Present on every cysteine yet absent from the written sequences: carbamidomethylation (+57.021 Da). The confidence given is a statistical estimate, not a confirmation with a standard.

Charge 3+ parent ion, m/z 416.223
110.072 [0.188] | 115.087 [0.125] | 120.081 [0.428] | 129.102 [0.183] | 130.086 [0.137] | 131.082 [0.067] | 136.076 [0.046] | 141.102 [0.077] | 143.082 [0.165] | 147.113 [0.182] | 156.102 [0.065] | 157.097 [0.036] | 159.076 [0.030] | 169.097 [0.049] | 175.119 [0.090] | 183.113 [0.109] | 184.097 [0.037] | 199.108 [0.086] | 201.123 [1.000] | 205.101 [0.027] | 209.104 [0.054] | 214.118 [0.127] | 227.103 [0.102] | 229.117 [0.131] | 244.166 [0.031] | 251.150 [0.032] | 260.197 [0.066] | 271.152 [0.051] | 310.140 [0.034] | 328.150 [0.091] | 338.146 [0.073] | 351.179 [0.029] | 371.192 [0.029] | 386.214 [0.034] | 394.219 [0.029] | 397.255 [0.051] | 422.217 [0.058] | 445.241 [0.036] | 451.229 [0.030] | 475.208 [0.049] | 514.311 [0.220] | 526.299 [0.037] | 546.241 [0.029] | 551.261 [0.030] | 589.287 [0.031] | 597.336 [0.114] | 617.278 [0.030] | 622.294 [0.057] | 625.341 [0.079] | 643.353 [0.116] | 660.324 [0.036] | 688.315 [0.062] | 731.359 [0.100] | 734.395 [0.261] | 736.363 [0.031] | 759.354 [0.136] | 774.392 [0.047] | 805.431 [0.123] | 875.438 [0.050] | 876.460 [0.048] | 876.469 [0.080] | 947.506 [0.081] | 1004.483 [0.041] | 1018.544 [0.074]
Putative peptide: DLAAAAHAEHIK [0.99]
Modified residues: none
Elemental formula: C54H87N17O17
Calculated mass: 1245.6466 Da
Intensity explained: 55%
Precursor neutral mass: 1245.647 Da
Order not fixed by the main ion series: D1-L2
Fragment ions: 110.072 imm H | 115.087 internal-AA-CO | 129.102 y1-H2O | 130.086 y1-NH3 | 143.082 internal-AA | 147.113 y1 | 201.123 a2 | 209.104 internal-AH | 214.118 internal-AAA | 229.117 b2 | 251.150 internal-HI | 260.197 y2 | 338.146 internal-HAE | 351.179 internal-AAAH | 371.192 b4 | 397.255 y3 | 451.229 internal-AEHI | 475.208 internal-HAEH | 526.299 y4 | 597.336 y5 | 734.395 y6 | 805.431 y7 | 876.469 y8 | 947.506 y9 | 1018.544 y10

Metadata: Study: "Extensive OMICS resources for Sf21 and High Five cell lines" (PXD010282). Organisms in this study: Spodoptera frugiperda and Trichoplusia ni. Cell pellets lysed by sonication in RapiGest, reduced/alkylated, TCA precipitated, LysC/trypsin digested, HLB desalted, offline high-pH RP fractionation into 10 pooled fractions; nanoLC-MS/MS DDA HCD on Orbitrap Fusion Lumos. Cleaved with trypsin. Fragments with a clear isotope pattern were recalculated as singly charged ions.